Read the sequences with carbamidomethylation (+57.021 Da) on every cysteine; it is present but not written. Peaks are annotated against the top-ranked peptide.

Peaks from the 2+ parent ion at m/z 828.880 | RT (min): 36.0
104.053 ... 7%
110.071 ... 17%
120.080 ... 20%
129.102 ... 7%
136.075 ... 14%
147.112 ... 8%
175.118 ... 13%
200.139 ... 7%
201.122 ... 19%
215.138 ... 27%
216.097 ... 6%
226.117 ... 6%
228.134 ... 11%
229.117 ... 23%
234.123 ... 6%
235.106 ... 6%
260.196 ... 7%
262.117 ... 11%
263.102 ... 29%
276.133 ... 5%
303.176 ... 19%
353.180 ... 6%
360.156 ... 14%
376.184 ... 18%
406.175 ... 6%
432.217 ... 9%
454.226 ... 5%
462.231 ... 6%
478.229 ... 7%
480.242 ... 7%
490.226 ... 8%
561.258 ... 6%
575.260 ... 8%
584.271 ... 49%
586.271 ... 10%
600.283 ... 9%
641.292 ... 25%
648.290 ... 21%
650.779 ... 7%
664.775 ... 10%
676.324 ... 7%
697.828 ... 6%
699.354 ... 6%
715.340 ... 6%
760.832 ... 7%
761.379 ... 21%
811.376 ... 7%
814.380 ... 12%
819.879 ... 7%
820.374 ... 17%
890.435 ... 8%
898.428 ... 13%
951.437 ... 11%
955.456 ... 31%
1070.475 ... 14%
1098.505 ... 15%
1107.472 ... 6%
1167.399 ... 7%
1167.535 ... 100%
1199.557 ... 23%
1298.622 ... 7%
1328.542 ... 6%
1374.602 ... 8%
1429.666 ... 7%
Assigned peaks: y1 175.118, y2 303.176, y3 432.217, y4 561.258, y5 648.290, y6 761.379, y7 898.428, y8 955.456, y8++ 478.229, y9 1070.475, y10 1167.535, y10++ 584.271, y11++ 641.292, y12++ 697.828, b2 263.102, b3 376.184, b4 490.226, y10-H2O++ 575.260, a2 235.106, a4 462.231, precursor-H2O++ 819.879, precursor-NH3++ 820.374, int(LN-CO) 200.139, int(LS) 201.122, int(LN) 228.134, int(DL) 229.117, immonium H 110.071, immonium F 120.080
Proposed peptide: FDLNPDGHLSEEQR, probability 0.99
Mods: none; Theoretical neutral mass: 1655.7540 Da; Intensity explained: 62%; Backbone bonds with an ion: 12 of 13; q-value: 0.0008; Protein: Failed axon connections homolog (LOC116292858, A0A6P8HM51); Neutral mass: 1655.745 Da

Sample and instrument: Organism of origin: Actinia fragacea. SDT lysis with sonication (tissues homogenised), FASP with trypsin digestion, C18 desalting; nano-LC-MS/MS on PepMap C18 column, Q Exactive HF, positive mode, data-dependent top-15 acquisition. The sample: extract: SDT buffer protein extract, trypsin digest. Digestion: trypsin. The instrument was Q Exactive HF.